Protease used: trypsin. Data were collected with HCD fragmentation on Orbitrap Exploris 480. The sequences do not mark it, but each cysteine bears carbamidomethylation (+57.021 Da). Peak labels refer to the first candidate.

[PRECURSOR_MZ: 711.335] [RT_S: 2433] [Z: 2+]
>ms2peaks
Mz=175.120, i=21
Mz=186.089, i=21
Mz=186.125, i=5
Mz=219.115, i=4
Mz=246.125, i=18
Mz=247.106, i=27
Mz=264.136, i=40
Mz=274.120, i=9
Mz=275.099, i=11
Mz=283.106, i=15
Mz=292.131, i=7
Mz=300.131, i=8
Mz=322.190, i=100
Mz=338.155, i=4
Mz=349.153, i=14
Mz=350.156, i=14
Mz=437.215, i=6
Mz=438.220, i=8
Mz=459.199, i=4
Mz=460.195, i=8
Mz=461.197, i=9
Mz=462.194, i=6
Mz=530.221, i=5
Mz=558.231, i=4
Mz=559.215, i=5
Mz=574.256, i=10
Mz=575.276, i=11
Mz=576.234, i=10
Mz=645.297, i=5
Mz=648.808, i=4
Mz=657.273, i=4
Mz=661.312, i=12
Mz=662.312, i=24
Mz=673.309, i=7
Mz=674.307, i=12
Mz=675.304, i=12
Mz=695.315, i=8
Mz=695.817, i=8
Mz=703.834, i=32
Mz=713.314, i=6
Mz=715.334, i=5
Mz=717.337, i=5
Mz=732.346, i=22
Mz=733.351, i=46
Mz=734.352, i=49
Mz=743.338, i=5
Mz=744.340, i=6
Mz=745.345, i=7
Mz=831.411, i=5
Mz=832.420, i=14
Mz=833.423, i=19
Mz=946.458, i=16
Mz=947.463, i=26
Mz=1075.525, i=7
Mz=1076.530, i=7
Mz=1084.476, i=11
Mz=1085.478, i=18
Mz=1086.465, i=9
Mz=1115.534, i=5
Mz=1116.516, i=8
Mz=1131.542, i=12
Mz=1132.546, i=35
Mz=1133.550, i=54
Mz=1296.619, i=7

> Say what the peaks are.
mz,ion
175.12,y1
322.19,y2
437.22,y3
661.31,y5
732.35,y6
831.41,y7
292.13,b2
349.15,b3
274.12,b2-H2O
459.20,b4-H2O
744.34,b7-NH3
264.14,a2
300.13,int(GQN)

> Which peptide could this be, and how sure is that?
QYGQNVASHDFR, probability 0.99

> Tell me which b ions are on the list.
b2 and b3.

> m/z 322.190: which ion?
You are looking at y2 at m/z 322.190, which corresponds to the last 2 residues (FR), charge 1+.